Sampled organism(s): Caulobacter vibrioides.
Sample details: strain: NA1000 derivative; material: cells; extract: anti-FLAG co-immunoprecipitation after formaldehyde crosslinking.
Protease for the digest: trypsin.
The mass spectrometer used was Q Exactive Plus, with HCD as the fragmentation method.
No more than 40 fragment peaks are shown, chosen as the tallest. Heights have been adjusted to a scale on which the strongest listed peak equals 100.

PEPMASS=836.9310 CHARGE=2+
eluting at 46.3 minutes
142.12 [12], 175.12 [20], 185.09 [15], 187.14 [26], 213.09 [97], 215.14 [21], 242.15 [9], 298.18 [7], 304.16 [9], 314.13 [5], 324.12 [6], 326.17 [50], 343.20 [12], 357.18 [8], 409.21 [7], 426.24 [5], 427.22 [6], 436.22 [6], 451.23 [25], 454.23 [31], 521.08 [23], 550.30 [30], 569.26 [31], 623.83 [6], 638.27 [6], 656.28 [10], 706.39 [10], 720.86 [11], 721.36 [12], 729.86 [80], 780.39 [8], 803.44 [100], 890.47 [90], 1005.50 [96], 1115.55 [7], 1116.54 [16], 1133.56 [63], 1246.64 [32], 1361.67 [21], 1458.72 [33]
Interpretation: LTPDLQDSPGVVFER
Reliability: 0.99
Mods: none | Monoisotopic mass: 1671.8468 Da | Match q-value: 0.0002 | Source protein: Soluble lytic murein transglycosylase SdpA (sdpA, A0A0H3C7P1) | Position in protein: 257-271 | Species: Caulobacter vibrioides | Cleavage: one end was not made by the enzyme
Assignments: 803.44 is y7, 213.09 is internal PD, 1005.50 is y9, 890.47 is y8, 729.86 is y13²⁺, 1133.56 is y10, 326.17 is internal PDL, 1458.72 is y13, 1246.64 is y11, 569.26 is internal PDLQD, 454.23 is internal PDLQ, 550.30 is y4, 187.14 is a2, 451.23 is y3, 215.14 is b2, 1361.67 is y12, 175.12 is y1, 1116.54 is y10-NH3, 185.09 is internal SP, 721.36 is y13-NH3²⁺, 720.86 is y13-H2O²⁺, 706.39 is y6, 656.28 is internal PDLQDS, 242.15 is internal LQ, 304.16 is y2, 357.18 is internal DLQ, 780.39 is y14²⁺, 409.21 is b4-H2O, 1115.55 is y10-H2O, 427.22 is b4, 623.83 is y11²⁺, 314.13 is internal TPD